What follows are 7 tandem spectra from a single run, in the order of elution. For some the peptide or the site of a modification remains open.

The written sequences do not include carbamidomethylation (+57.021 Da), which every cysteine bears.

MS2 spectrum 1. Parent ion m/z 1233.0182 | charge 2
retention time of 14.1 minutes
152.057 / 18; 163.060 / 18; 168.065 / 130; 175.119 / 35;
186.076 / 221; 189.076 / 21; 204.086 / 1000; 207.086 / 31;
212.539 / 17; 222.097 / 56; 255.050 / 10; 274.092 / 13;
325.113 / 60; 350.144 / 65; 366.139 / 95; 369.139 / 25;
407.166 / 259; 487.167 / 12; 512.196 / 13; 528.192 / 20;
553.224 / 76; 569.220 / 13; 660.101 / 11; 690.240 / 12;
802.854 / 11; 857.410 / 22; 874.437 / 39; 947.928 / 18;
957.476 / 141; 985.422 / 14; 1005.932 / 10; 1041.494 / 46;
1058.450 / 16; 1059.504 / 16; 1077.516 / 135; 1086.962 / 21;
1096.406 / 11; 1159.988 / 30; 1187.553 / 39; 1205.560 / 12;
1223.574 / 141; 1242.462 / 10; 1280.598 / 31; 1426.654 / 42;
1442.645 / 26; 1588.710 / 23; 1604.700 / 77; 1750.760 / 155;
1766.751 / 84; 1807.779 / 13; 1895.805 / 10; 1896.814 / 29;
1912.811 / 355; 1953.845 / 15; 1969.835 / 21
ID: no confident match
Measured neutral mass: 2464.022 Da

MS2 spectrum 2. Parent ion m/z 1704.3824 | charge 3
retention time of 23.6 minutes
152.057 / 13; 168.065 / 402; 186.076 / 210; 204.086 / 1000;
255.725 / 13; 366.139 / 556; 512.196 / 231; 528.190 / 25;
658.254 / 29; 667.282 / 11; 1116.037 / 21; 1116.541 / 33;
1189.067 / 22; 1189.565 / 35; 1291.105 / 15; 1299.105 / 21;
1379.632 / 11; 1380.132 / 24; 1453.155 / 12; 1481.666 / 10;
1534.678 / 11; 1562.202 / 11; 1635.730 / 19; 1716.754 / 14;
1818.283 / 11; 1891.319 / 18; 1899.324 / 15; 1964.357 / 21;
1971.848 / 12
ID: none found
Measured neutral mass: 5110.125 Da

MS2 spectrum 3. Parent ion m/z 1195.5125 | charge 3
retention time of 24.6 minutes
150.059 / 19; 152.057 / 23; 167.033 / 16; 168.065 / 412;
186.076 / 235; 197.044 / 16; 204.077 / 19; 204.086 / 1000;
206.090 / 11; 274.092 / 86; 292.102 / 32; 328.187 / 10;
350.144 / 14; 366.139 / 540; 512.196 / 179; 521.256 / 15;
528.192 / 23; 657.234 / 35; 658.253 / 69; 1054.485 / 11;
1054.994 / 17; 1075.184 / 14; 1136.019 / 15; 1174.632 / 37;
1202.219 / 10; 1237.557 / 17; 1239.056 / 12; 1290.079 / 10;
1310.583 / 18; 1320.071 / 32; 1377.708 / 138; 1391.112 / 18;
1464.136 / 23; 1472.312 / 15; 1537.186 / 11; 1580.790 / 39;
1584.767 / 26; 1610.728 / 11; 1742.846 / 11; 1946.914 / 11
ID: IVDVNLTSEGK, glycosylated (about 2409 Da of glycan, composition uncertain), taking the precursor as the M+1 isotope peak
ID confidence: 0.90
Measured neutral mass: 3583.516 Da
Fragment matches:
  168.065 HexNAc-2H2O
  186.076 HexNAc-H2O
  204.086 HexNAc
  274.092 NeuAc-H2O
  292.102 NeuAc
  328.187 b3
  366.139 HexHexNAc
  512.196 HexHexNAcFuc
  521.256 y5
  528.192 Hex2HexNAc
  657.234 HexHexNAcNeuAc
  1174.632 Y0
  1377.708 Y1
  1580.790 Y2
  1742.846 Y3

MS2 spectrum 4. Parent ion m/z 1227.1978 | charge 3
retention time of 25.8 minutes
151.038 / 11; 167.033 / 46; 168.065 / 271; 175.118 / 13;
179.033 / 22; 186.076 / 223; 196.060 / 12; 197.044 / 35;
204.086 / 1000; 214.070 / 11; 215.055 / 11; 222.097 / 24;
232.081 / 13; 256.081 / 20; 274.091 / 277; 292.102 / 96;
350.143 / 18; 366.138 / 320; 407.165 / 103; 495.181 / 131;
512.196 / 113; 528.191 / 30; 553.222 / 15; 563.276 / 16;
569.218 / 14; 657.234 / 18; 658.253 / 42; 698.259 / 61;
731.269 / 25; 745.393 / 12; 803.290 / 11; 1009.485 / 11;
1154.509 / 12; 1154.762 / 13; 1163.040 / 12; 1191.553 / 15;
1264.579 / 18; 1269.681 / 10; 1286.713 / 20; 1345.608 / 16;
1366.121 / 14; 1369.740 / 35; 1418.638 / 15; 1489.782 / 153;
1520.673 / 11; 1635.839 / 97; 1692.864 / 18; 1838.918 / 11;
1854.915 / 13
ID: unknown
Measured neutral mass: 3678.572 Da

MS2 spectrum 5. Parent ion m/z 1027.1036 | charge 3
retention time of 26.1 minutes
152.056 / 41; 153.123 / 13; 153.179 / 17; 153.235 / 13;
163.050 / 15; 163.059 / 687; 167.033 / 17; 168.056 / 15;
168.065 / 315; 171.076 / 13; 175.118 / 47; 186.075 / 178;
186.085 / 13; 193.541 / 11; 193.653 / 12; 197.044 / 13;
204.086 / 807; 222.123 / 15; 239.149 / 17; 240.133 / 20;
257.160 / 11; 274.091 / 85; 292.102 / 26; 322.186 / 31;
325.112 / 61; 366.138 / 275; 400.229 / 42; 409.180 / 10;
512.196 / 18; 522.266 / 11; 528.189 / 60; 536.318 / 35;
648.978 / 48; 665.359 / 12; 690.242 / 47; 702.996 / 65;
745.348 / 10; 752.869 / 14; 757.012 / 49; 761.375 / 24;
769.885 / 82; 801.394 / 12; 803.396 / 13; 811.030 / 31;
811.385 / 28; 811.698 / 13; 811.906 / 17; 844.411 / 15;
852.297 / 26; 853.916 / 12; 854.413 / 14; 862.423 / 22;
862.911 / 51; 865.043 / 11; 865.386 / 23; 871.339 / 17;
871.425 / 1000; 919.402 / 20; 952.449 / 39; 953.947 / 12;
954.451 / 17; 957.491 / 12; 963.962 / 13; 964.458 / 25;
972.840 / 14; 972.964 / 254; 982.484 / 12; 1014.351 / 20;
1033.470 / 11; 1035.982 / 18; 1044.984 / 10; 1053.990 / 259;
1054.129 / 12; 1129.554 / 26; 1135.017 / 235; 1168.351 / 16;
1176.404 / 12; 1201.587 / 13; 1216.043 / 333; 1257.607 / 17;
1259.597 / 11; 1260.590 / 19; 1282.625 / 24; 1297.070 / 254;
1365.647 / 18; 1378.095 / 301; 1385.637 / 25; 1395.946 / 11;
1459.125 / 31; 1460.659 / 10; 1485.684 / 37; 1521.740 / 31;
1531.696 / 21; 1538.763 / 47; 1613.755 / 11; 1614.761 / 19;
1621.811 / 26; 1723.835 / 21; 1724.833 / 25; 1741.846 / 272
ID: KQNNGAFNETLFR, glycosylated (about 1541 Da of glycan, composition uncertain)
ID confidence: 0.90
Measured neutral mass: 3078.289 Da
Fragment matches:
  168.065 HexNAc-2H2O
  175.118 y1
  186.075 HexNAc-H2O
  204.086 HexNAc
  239.149 b2-18
  240.133 b2-17
  257.160 b2
  322.186 y2
  366.138 HexHexNAc
  528.189 Hex2HexNAc
  536.318 y4
  648.978 Y2^3
  665.359 y5
  702.996 Y3^3
  757.012 Y4^3
  769.885 Y0^2
  811.030 Y5^3
  871.425 Y1^2
  972.964 Y2^2
  1053.990 Y3^2
  1135.017 Y4^2
  1216.043 Y5^2
  1538.763 Y0
  1741.846 Y1

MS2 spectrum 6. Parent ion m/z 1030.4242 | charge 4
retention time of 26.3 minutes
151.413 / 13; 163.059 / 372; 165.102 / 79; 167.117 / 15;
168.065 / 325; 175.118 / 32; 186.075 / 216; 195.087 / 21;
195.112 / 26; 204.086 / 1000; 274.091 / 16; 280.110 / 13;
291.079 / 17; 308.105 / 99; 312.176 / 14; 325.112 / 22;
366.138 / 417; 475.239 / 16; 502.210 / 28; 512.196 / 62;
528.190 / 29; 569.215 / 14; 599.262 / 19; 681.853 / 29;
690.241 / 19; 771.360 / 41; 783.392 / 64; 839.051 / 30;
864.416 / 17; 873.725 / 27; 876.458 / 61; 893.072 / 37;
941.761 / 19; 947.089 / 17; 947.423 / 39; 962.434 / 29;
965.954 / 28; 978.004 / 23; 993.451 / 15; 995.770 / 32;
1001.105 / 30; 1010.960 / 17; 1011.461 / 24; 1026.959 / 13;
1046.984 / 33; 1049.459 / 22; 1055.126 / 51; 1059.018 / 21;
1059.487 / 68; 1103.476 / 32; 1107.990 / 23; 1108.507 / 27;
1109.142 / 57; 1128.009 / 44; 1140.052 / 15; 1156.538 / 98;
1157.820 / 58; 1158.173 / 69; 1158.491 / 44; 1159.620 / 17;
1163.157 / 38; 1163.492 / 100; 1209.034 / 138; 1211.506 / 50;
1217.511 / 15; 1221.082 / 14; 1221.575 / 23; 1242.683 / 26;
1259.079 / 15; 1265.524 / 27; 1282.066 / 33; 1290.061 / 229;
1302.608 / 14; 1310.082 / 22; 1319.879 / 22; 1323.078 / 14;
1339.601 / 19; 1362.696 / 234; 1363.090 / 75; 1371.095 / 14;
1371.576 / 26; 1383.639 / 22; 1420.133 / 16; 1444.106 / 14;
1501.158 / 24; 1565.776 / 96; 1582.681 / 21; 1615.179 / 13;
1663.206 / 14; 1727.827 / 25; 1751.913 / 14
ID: FCPPPPPPYQNQSTCAVYHR carrying about 1703 Da of N-glycan of unsettled composition
ID confidence: 0.90
Measured neutral mass: 4117.668 Da
Fragment matches:
  167.117 internal-PP-28
  168.065 HexNAc-2H2O
  175.118 y1
  186.075 HexNAc-H2O
  195.112 internal-PP
  204.086 HexNAc
  280.110 a2
  308.105 b2
  312.176 y2
  366.138 HexHexNAc
  475.239 y3
  502.210 b4
  528.190 Hex2HexNAc
  599.262 b5
  873.725 Y1^3
  993.451 y8
  1049.459 Y4^3
  1103.476 Y5^3
  1310.082 Y1^2

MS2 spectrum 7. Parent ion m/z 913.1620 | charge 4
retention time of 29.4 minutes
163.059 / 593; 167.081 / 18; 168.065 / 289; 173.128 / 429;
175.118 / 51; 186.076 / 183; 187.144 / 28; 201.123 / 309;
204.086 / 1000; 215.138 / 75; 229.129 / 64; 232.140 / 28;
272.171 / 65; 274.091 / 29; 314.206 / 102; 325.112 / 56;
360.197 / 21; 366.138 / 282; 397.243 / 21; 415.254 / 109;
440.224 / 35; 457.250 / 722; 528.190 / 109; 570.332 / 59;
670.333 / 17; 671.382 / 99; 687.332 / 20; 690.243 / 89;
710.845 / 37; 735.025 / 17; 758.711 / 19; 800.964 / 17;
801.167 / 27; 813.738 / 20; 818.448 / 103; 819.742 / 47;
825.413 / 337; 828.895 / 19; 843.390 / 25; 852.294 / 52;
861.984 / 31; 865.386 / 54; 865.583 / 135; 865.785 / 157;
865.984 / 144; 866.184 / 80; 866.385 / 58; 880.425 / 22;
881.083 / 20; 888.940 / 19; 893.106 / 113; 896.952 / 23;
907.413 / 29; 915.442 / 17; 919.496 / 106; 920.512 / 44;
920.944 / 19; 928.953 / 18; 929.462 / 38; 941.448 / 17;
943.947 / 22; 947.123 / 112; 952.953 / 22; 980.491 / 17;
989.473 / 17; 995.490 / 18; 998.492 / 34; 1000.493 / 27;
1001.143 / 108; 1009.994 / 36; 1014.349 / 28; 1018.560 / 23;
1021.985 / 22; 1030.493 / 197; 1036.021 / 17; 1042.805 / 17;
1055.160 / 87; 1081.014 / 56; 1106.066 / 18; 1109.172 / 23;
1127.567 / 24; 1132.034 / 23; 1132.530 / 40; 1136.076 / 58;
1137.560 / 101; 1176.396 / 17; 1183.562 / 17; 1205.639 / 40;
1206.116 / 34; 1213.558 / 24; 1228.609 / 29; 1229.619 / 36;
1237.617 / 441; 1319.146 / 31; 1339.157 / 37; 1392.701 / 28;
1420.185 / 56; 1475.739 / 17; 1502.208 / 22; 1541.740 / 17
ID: TVLTPATNHM[Oxidation]GN[Glycan:HexNAc2Hex6]VTFTIPANR
ID confidence: 0.90
Formula: C150H245N31O71S; Monoisotopic mass: 3648.6234 Da; Cleavages seen: 12 of 20; Measured neutral mass: 3648.619 Da
Fragment matches:
  168.065 HexNAc-2H2O
  173.128 a2
  175.118 y1
  186.076 HexNAc-H2O
  187.144 internal-LT-28
  201.123 b2
  204.086 HexNAc
  215.138 internal-LT
  229.129 y4^2
  314.206 b3
  360.197 y3
  366.138 HexHexNAc
  397.243 b4-18
  415.254 b4
  440.224 y4-17
  457.250 y4
  528.190 Hex2HexNAc
  570.332 y5
  671.382 y6
  818.448 y7
  825.413 Y1^3
  880.425 y16^2
  893.106 Y2^3
  896.952 y17-64^2
  919.496 y8
  928.953 y17^2
  929.462 y17^2+i
  947.123 Y3^3
  1001.143 Y4^3
  1018.560 y9
  1036.021 y19^2
  1055.160 Y5^3
  1136.076 Y0^2
  1237.617 Y1^2
  1339.157 Y2^2
  1420.185 Y3^2

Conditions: Digestion enzyme: trypsin. Fragmentation: HCD.